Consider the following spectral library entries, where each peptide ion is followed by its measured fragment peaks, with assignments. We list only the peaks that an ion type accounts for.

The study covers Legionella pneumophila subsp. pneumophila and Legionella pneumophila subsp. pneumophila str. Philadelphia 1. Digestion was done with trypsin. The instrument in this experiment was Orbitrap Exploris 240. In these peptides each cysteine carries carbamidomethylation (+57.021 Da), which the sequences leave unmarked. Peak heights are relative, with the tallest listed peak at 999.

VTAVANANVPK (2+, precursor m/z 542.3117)
1) 129.1021/193 = y1-18
2) 143.1182/310 = AV-28 internal
3) 145.0968/231 = TA-28 internal
4) 147.1128/173 = y1
5) 171.1132/303 = AV internal
6) 173.0920/309 = TA internal
7) 173.1280/970 = a2
8) 183.1125/981 = b2-18
9) 186.0877/180 = AN internal
10) 201.1241/525 = b2
11) 244.1651/880 = y2
12) 254.1496/999 = b3-18
13) 272.1614/212 = b3
14) 343.2346/228 = y3
15) 642.3522/275 = y6
16) 713.3961/510 = y7
17) 883.4933/169 = y9
Estimated confidence: firm, 99%